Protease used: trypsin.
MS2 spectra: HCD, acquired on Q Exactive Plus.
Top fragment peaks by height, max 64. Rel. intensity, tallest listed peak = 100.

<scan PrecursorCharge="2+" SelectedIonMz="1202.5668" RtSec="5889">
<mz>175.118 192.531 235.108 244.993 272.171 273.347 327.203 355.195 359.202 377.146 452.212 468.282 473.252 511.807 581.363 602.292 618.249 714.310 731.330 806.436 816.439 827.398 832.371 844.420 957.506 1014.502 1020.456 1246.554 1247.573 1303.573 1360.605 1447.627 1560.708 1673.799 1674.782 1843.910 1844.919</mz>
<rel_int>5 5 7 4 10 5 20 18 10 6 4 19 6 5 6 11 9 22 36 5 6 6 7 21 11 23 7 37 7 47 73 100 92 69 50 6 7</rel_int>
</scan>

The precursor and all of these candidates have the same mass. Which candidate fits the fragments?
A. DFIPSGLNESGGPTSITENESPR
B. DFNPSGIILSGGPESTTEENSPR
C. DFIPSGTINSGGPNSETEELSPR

(B)
Matching b and y ions: 10 for A, 20 for B and 4 for C.

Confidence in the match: 99%
Fragment matches:
y1 175.118
a2 235.108
y2 272.171
int PSGI 355.195
y3 359.202
b3 377.146
int PSGII 468.282
y4 473.252
int PSGIIL 581.363
y5 602.292
b6 618.249
b7-NH3 714.310
b7 731.330
b8-NH3 827.398
y7 832.371
b8 844.420
b9 957.506
y20²⁺ 1014.502
y9 1020.456
y11 1246.554
y12 1303.573
y13 1360.605
y14 1447.627
y15 1560.708
b17 1673.799
y18 1843.910
y18 13C 1844.919